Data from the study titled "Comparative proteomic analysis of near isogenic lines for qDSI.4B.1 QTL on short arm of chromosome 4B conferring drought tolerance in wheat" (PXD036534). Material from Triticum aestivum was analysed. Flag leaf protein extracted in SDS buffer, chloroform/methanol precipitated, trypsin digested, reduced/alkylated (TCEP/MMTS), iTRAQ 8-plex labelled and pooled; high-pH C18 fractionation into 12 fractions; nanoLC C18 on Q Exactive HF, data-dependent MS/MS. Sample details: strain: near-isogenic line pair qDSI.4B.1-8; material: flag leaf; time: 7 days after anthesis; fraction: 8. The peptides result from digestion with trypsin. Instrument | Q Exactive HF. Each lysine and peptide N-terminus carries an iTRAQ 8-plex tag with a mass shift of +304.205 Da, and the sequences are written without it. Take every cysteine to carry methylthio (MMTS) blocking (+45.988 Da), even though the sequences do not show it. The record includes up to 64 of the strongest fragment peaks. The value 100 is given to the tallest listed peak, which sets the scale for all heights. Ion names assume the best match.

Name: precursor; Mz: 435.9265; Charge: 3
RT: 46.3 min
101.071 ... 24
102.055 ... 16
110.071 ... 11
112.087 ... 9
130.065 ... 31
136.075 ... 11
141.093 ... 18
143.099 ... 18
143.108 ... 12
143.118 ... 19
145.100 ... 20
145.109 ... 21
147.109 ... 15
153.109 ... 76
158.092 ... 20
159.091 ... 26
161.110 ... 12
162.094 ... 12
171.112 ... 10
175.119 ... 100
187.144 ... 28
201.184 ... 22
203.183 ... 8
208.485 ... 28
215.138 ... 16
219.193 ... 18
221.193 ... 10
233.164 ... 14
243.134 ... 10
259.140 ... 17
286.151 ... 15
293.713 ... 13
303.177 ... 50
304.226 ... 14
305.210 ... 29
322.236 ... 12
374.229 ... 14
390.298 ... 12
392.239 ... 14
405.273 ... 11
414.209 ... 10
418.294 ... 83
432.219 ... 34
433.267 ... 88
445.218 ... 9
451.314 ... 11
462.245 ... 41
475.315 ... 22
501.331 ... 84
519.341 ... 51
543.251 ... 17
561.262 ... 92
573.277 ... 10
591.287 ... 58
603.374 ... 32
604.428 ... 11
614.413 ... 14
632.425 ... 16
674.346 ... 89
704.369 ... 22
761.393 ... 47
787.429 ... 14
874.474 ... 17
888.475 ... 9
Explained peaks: 175.119 -> y1+; 303.177 -> y2+; 432.219 -> y3+; 561.262 -> y4+; 674.346 -> y5+; 787.429 -> y6+; 888.475 -> y7+; 418.294 -> b1+; 519.341 -> b2+; 632.425 -> b3+; 158.092 -> y1-NH3+; 286.151 -> y2-NH3+; 414.209 -> y3-H2O+; 543.251 -> y4-H2O+; 501.331 -> b2-H2O+; 614.413 -> b3-H2O+; 390.298 -> a1+; 604.428 -> a3+; 187.144 -> int. TI-CO; 215.138 -> int. TI; 243.134 -> int. IE; 101.071 -> imm(Q); 102.055 -> imm(E); 112.087 -> imm(R-NH3); 305.210 -> whole tag
Best candidate: LTIIEEQR [0.99]
Monoisotopic mass: 1304.7607 Da
Precursor mass error: -2.3 ppm
Bonds covered: 7 of 7
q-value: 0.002
Protein match: 40S ribosomal protein S4 (CFC21_005863, A0A9R1DL88)
Residues: 246-253
Taxon: Triticum aestivum
Precursor neutral mass: 1304.758 Da
Order not fixed by the main ion series: none
Probable co-eluting peptide: QLGLEWTR (3+), giving 462.245 -> y3+; 591.287 -> y4+; 603.374 -> b3+; 704.369 -> y5+; 761.393 -> y6+; 874.474 -> y7+